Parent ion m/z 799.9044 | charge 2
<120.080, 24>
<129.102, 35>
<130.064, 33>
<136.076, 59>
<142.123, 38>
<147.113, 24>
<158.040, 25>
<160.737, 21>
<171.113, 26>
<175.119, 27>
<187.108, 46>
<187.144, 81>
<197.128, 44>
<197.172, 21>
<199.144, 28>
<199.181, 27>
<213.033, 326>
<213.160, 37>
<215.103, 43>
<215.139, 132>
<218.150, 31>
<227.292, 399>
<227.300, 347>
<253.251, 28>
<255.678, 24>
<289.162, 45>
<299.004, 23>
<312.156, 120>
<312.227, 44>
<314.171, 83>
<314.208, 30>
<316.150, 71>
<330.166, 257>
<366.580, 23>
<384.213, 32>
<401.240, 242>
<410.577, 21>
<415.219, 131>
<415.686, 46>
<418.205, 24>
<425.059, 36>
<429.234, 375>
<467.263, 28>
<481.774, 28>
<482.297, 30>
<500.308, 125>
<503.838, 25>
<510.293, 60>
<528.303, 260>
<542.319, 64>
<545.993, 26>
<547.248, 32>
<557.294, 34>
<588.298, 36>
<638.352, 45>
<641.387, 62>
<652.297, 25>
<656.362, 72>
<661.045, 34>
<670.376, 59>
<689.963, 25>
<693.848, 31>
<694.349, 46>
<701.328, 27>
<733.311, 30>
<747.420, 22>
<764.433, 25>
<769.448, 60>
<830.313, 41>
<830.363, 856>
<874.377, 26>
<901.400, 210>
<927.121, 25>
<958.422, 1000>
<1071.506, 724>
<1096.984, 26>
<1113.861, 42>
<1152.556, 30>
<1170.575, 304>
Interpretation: LTDVVIGAPGEEENR - almost certain
Molecular formula: C67H111N19O26 | Precursor error: -0.3 ppm | Matched intensity: 70% | Backbone bonds with an ion: 12 of 14 | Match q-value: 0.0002 | Observed mass: 1597.794 Da | Residues whose order the peaks leave open: L1-T2, G10-E11
Labelled peaks:
171.113 internal-IG
175.119 y1
187.108 internal-DV-CO
187.144 a2
197.128 b2-H2O
199.144 internal-VV
213.160 internal-VI
215.103 internal-DV
215.139 b2
289.162 y2
312.156 b3-H2O
312.227 internal-VVI
314.171 internal-DVV
316.150 internal-TDV
330.166 b3
401.240 a4
415.219 internal-TDVV
415.686 y7++
418.205 y3
429.234 b4
500.308 a5
510.293 b5-H2O
528.303 b5
547.248 y4
641.387 b6
733.311 y6
769.448 b8
830.363 y7
901.400 y8
958.422 y9
1071.506 y10
1152.556 y11-H2O
1170.575 y11

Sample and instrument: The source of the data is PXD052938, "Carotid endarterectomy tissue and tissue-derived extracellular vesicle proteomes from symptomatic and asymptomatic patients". The sample was taken from Homo sapiens. Digestion enzyme: trypsin. MS/MS on Orbitrap Exploris 480, fragmentation by HCD.